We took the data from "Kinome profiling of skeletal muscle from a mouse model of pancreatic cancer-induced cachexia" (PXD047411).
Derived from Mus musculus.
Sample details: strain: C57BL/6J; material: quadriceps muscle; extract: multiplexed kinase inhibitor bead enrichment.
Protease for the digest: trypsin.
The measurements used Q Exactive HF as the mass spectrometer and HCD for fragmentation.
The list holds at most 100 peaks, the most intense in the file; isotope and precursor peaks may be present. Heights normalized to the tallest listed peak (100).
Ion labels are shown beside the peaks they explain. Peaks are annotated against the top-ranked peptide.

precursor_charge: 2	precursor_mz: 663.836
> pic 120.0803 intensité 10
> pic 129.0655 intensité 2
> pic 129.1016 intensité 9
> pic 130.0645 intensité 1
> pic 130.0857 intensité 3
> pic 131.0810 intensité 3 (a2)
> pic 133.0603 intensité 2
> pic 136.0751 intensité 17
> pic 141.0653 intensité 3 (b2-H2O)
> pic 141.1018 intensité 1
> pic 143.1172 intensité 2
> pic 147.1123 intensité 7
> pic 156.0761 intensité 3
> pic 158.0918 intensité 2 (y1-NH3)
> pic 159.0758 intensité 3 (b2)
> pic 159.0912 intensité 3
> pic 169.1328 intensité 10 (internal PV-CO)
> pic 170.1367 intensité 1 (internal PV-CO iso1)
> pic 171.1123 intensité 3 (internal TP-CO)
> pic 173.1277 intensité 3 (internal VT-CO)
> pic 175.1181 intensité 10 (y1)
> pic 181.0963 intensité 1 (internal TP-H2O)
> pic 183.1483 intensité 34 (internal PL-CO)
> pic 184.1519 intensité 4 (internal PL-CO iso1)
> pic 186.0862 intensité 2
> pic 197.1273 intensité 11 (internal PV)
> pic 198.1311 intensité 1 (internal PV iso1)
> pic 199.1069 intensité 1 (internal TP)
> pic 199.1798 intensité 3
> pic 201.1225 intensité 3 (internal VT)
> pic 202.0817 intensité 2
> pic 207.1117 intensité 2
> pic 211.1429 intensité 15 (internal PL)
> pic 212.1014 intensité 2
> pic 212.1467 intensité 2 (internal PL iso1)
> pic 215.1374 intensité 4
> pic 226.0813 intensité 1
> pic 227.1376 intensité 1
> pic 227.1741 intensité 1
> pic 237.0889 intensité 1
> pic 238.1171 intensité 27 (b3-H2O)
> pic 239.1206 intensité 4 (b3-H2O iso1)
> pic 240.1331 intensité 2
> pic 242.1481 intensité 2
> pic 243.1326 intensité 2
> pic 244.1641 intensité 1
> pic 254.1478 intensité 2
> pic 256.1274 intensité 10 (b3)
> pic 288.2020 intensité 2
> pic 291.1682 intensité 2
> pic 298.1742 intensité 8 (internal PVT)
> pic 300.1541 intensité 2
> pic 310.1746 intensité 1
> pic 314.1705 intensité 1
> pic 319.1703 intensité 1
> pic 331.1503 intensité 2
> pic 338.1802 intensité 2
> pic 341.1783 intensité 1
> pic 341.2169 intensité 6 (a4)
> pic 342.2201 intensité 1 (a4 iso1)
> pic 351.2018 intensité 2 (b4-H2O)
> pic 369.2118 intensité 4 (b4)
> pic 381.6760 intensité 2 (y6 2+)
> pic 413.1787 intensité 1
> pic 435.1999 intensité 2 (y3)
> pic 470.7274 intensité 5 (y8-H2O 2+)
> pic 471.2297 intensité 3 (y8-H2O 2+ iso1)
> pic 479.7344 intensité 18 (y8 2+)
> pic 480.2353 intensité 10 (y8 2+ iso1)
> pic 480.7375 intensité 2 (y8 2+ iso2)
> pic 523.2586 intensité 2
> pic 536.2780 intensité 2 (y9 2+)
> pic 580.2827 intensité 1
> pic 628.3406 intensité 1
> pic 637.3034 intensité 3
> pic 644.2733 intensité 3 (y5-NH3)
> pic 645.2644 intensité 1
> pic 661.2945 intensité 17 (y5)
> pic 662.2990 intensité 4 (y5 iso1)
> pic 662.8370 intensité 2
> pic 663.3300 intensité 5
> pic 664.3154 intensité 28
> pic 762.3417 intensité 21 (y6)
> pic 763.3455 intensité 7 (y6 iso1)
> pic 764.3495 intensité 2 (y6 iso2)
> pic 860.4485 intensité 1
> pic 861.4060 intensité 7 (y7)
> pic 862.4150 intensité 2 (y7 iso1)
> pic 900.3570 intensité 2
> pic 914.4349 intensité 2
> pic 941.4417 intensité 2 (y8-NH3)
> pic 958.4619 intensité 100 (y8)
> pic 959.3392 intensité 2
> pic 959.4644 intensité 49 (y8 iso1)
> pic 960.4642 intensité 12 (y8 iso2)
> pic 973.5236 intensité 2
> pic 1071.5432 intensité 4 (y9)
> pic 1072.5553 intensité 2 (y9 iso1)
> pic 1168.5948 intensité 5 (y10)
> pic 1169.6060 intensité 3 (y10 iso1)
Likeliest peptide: GTPLPVTPEMER, 99%
Mods: none
Chemical formula: C57H95N15O19S
Intensity explained: 74%
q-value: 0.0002
Source protein: Nebulin (Neb, A0A571BF58)